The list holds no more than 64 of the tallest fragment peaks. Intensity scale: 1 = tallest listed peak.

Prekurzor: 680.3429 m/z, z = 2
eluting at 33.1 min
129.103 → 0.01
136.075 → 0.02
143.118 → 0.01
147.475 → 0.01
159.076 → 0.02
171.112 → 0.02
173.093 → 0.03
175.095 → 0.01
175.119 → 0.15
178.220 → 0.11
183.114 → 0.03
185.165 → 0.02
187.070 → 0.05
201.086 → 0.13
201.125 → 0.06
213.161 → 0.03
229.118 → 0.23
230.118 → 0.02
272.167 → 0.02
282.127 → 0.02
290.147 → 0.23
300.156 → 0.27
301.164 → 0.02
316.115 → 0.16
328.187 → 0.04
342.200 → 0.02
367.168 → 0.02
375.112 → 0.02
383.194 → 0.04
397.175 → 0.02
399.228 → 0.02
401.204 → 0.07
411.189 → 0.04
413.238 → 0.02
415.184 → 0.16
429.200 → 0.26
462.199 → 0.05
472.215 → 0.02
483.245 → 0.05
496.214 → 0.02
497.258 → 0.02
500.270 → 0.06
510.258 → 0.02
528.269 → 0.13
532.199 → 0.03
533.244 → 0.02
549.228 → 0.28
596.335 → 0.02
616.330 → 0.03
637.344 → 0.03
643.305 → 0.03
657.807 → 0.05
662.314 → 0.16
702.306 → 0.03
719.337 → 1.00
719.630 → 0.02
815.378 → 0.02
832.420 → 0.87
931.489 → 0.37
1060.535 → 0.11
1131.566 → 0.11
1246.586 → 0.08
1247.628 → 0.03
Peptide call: LDAEVIGISGDDR (almost certain, 99%)
Elemental formula: C56H94N16O23
Calculated mass: 1358.6678 Da
Bond coverage: 11 of 12
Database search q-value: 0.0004
Protein: Uncharacterized protein (I4F81_012605, A0ACC3CJ65)
Location: 130-142
Measured neutral mass: 1358.671 Da
Order not shown by the fragments: G10-D11
Interpreted peaks:
int. IG-CO	143.118
int. DA-CO	159.076
int. IG	171.112
int. AE-CO	173.093
y1	175.119
int. VI-CO	185.165
int. DA	187.070
int. AE	201.086
a2	201.125
int. VI	213.161
b2	229.118
y2	290.147
b3	300.156
int. DAE	316.115
int. EVIG	399.228
a4	401.204
b4-H2O	411.189
int. AEVI	413.238
int. DAEV	415.184
b4	429.200
y4	462.199
a5	500.270
b5-H2O	510.258
b5	528.269
y5-NH3	532.199
y5	549.228
y6	662.314
y7-NH3	702.306
y7	719.337
y8	832.420
y9	931.489
y10	1060.535
y11	1131.566
y12	1246.586

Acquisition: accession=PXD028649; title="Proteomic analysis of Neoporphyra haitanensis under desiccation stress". The sample was obtained from Pyropia haitanensis. Conditions of this sample: material: thalli; treatment: hydrated (control). Digest: trypsin. The fragmentation method was HCD, and the measurements were made on Orbitrap Fusion Lumos.